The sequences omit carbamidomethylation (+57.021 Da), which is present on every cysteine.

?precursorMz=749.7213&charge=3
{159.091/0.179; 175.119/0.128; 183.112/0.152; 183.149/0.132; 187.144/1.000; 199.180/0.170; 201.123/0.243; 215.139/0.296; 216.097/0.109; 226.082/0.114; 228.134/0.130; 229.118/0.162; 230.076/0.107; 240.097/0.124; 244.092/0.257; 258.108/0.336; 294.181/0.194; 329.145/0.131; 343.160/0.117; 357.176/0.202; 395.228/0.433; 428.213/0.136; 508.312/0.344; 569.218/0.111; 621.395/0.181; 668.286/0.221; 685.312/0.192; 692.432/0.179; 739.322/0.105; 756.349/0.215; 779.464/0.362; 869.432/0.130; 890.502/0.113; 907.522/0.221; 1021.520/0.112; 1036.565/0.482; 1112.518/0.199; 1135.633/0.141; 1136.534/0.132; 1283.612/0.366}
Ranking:
1. AGEVDNVALNEVEQSAIITFK: firm
Formula: C98H159N25O35; Calculated monoisotopic mass: 2246.1430 Da; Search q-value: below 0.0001; From protein: Poly [ADP-ribose] polymerase (parp14rs1, A0A671VZ19); Precursor neutral mass: 2246.142 Da; Order taken from the database: A1-E3, D5-V7, N10-E11, F20-K21
Peak assignments:
{159.091/0.179 "?"; 175.119/0.128 "?"; 183.112/0.152 "?"; 183.149/0.132 "?"; 187.144/1.000 "IT-CO internal"; 199.180/0.170 "?"; 201.123/0.243 "EV-CO internal"; 215.139/0.296 "IT internal"; 216.097/0.109 "QS internal"; 226.082/0.114 "NE-H2O internal"; 228.134/0.130 "LN internal"; 229.118/0.162 "EV internal"; 230.076/0.107 "DN internal"; 240.097/0.124 "b3-H2O"; 244.092/0.257 "NE internal"; 258.108/0.336 "b3"; 294.181/0.194 "y2"; 329.145/0.131 "VDN internal"; 343.160/0.117 "NEV internal"; 357.176/0.202 "b4"; 395.228/0.433 "y3"; 428.213/0.136 "VDNV internal"; 508.312/0.344 "y4"; 569.218/0.111 "b6-NH3"; 621.395/0.181 "y5"; 668.286/0.221 "b7-NH3"; 685.312/0.192 "b7"; 692.432/0.179 "y6"; 739.322/0.105 "b8-NH3"; 756.349/0.215 "b8"; 779.464/0.362 "y7"; 869.432/0.130 "b9"; 890.502/0.113 "y8-NH3"; 907.522/0.221 "y8"; 1021.520/0.112 "?"; 1036.565/0.482 "y9"; 1112.518/0.199 "b11"; 1135.633/0.141 "y10"; 1136.534/0.132 "?"; 1283.612/0.366 "?"}

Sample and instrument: organism=Sparus aurata. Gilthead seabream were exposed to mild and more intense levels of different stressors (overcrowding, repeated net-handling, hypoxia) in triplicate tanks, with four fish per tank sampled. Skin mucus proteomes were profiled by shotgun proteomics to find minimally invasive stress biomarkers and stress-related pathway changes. Proteolysis was carried out with trypsin. Tandem mass spectra were obtained on Q Exactive.